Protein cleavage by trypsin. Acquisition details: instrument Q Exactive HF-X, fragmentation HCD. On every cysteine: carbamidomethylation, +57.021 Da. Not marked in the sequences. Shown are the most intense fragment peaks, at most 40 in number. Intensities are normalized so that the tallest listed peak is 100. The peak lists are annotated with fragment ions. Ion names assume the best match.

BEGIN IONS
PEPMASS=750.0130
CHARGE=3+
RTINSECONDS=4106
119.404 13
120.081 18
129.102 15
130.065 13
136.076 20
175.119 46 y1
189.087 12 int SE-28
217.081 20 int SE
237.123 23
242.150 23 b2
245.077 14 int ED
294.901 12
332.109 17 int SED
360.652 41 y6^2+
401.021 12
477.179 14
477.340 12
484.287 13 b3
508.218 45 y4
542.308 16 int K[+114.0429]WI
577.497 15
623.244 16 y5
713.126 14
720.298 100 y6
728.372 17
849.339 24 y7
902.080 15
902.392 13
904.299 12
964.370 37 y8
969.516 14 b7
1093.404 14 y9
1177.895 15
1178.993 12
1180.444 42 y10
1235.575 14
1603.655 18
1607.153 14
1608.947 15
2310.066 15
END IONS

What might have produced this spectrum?
IQK[+114.0429]WIGEVSEDEPDSMDR 0.99

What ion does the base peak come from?
What appears at m/z 720.298 is y6, namely the last 6 residues (PDSMDR), charge 1+.

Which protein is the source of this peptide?
Cytosolic sorting protein GGA2/TOM1 (A0A0F7SG43), residues 279 to 296.

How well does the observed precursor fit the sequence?
With a calculated m/z of 750.0111, the error comes to +2.6 ppm.